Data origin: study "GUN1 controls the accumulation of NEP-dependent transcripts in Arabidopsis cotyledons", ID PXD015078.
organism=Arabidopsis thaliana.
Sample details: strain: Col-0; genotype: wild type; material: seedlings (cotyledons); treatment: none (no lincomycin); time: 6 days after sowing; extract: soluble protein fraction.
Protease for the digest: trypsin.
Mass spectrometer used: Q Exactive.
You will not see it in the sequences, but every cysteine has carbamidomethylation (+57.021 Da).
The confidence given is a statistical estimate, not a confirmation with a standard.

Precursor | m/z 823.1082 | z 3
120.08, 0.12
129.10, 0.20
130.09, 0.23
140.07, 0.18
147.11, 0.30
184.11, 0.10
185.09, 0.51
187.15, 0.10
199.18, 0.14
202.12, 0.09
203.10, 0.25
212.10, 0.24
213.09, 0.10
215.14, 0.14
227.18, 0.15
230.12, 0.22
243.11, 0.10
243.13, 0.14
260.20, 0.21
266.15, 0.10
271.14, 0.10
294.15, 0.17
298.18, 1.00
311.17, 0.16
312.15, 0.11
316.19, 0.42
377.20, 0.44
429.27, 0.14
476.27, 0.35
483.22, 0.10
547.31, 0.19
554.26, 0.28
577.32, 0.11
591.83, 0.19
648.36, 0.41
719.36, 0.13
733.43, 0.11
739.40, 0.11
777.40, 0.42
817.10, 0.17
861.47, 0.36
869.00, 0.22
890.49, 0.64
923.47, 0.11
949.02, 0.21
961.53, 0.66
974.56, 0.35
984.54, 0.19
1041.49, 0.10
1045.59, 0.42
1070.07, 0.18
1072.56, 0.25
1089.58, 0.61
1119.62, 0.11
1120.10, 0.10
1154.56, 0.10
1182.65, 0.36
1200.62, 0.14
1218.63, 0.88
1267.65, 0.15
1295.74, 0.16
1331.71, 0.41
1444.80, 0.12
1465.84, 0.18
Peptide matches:
1. QTVGNACGTIGLLHAIGNITSEIK 0.99
Mods: only the fixed ones
Matched intensity: 43%
Cleavages seen: 15 of 23
Order not fixed by the main ion series: Q1-T2, G4-N5, G8-I10, G11-L12, G17-I19, S21-E22
Fragment annotation:
129.10: y1-H2O
130.09: y1-NH3
147.11: y1
187.15: internal TI-CO
199.18: internal LL-CO
202.12: a2
212.10: b2-H2O
213.09: b2-NH3
215.14: internal TI
227.18: internal LL
230.12: b2
243.11: internal GNA
243.13: internal EI
260.20: y2
311.17: b3-H2O
312.15: b3-NH3
476.27: y4
483.22: b5-NH3
554.26: b6-NH3
577.32: y5
591.83: y11++
733.43: y14++
817.10: precursor-H2O+++
861.47: y8
869.00: y17++
949.02: y18++
974.56: y9
984.54: y19++
1045.59: y10
1070.07: y21++
1154.56: b12-H2O
1182.65: y11
1267.65: b13-H2O
1295.74: y12
1465.84: y14